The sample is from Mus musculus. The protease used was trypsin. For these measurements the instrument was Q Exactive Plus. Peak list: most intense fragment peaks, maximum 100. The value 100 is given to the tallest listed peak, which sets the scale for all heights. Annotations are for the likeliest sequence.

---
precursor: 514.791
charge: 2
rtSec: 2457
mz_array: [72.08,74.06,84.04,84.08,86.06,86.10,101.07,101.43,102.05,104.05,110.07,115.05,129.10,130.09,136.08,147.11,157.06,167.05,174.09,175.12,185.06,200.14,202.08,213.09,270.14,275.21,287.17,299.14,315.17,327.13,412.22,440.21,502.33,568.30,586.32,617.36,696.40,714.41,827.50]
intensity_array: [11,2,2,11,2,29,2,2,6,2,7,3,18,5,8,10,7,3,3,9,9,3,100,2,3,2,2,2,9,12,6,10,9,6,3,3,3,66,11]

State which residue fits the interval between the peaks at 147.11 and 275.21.
Between the peaks lies a gap of 128.10, matching lysine (K), for which the residue mass is 128.09.

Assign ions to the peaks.
ion	m/z
imm. K-NH3	84.08
imm. L/I	86.10
y1-H2O	129.10
y1-NH3	130.09
y1	147.11
a2	174.09
b2-NH3	185.06
b2	202.08
int. PD	213.09
y2	275.21
a3	287.17
b3	315.17
int. PDN	327.13
b4	412.22
int. NLPD	440.21
y4	502.33
int. PDNLK	568.30
y5	617.36
y6-H2O	696.40
y6	714.41
y7	827.50

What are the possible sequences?
  SNLPDNLKK [0.99]

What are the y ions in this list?
y1, y2, y4, y5, y6 and y7.

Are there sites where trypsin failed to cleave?
After K8; 1 in total.

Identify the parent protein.
Cytoplasmic dynein 1 heavy chain 1 (Dync1h1, Q9JHU4), residues 2024 to 2032.

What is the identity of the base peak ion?
Identity of m/z 202.08: b2 - the first 2 residues (SN), charge 1+.